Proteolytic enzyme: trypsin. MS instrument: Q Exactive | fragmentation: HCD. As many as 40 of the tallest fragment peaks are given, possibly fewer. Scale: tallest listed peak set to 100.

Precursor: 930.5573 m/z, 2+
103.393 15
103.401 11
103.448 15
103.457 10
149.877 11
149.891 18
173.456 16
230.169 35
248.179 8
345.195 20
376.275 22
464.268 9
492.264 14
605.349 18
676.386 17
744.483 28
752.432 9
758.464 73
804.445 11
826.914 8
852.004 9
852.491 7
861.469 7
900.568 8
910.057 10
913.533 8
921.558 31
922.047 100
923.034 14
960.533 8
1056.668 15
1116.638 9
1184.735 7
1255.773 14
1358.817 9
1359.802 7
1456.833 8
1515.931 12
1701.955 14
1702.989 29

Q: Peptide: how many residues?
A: 13 residues long.

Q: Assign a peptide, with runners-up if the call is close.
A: [TMT6plex]-DFLAQGVRPSALK[TMT6plex] (near certain)

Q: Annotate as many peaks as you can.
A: 230.169: tag ion | 345.195: b1 | 376.275: y1 | 464.268: a2 | 492.264: b2 | 605.349: b3 | 676.386: b4 | 744.483: y5 | 758.464: y12^2 | 804.445: b5 | 861.469: b6 | 921.558: prec-18^2 | 922.047: prec-17^2 | 960.533: b7 | 1056.668: y8 | 1116.638: b8 | 1184.735: y9 | 1255.773: y10 | 1515.931: y12

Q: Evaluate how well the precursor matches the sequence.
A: m/z calculated: 930.5590. Resulting error: -1.8 ppm.

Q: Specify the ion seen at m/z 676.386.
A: Ion b4 is the peak at m/z 676.386: the first 4 residues (DFLA), charge 1+.